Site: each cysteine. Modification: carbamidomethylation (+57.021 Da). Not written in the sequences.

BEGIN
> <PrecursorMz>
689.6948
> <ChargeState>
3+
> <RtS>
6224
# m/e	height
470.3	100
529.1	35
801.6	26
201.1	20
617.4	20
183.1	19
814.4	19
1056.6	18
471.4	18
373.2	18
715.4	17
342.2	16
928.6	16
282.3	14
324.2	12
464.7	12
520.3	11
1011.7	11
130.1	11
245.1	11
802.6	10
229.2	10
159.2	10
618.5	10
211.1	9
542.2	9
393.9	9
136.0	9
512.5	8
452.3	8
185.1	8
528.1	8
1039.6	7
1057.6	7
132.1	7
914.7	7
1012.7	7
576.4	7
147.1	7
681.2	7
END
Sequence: DLYHWVNQPIALFPPEK (confidence 99%)
Chemical formula: C100H143N23O25; Error: +0.0 ppm; Share of listed intensity explained: 73%; Bond coverage: 11 of 16; Protein match: Beta-fructofuranosidase (FOXG_03944, A0A0J9UN64); Position in protein: 92-108
Fragment assignments: 147.1 (y1); 373.2 (y3); 470.3 (y4); 617.4 (y5); 801.6 (y7); 914.7 (y8); 1011.7 (y9); 229.2 (b2); 715.4 (b5); 814.4 (b6); 928.6 (b7); 1056.6 (b8); 529.1 (b8++); 130.1 (y1-NH3); 452.3 (y4-H2O); 211.1 (b2-H2O); 1039.6 (b8-NH3); 201.1 (a2); 136.0 (imm. Y); 159.2 (imm. W); 471.4 (y4 13C); 618.5 (y5 13C); 802.6 (y7 13C); 1012.7 (y9 13C); 1057.6 (b8 13C)

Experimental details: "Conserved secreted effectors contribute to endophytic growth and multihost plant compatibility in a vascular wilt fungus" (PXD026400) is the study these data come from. The origin of the sample is Fusarium oxysporum f. sp. lycopersici 4287. The sample: strain: 4287; extract: secreted proteins, 3 kDa cutoff concentrate, in-gel trypsin digest. Digestion was done with trypsin. Data were collected on LTQ Orbitrap Elite. The fragment scans are low resolution (about ±0.5 m/z).